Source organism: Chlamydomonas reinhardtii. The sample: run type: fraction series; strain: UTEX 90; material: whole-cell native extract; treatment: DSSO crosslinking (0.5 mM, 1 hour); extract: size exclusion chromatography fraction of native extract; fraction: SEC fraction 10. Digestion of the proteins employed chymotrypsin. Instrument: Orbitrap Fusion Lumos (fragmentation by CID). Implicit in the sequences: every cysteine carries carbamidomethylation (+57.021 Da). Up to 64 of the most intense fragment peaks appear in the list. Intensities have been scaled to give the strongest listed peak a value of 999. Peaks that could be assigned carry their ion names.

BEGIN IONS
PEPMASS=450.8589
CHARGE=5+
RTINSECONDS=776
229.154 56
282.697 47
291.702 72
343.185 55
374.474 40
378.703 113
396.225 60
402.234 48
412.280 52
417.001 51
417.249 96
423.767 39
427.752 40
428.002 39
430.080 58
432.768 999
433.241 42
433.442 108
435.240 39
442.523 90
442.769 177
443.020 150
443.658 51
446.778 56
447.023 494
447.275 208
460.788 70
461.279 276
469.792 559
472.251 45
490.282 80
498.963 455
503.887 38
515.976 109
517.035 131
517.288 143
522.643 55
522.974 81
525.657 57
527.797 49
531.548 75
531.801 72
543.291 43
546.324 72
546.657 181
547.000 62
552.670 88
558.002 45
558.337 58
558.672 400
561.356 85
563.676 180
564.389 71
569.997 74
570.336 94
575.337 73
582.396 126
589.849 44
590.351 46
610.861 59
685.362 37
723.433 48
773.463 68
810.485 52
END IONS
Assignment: unknown